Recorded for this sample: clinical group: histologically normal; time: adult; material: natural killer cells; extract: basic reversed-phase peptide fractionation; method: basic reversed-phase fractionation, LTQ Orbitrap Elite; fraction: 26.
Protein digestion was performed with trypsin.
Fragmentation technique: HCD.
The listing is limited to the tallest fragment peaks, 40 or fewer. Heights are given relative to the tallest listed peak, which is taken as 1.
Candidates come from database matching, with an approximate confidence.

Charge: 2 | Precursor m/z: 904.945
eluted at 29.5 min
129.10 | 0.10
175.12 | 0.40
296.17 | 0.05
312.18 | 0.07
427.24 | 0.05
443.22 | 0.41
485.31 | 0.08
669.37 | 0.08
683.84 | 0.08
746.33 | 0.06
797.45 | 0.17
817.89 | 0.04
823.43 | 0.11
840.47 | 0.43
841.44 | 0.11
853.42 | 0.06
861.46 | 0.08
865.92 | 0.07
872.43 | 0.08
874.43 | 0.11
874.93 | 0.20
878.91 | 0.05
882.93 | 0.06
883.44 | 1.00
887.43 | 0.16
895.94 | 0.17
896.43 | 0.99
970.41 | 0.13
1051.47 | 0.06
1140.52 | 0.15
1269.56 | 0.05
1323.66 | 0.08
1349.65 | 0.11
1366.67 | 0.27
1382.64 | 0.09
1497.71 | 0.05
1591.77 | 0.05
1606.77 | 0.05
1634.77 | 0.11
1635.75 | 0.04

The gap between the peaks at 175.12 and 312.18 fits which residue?
Gap of 137.06 observed, consistent with residue mass 137.06 for histidine (H).

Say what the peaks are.
y1 +R at 175.12, y2 +H at 312.18, y3 +M at 443.22, y6 +TSD at 746.33, y8 +SH at 970.41, y10 +AV at 1140.52, y11 +E at 1269.56, y12 +L at 1382.64, b4 at 427.24, b6 +LE at 669.37, b13 at 1366.67, b13 2+ at 683.84, b14 +M at 1497.71, b15 +H at 1634.77, b15 2+ at 817.89, y9-H2O at 1051.47, b13-NH3 at 1349.65, a15 at 1606.77, prec-H2O 2+ at 895.94, prec-NH3 2+ at 896.43

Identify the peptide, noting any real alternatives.
(+43.01)-AVGRLEAVSHTSDMHR (near certain)

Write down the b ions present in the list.
b4, b6, b13, b14 and b15.

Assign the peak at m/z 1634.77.
The signal at m/z 1634.77 corresponds to b15, namely the first 15 residues (AVGRLEAVSHTSDMH), charge 1+.

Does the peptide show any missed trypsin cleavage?
1 (after R4).

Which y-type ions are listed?
y1, y2, y3, y6, y8, y10, y11 and y12.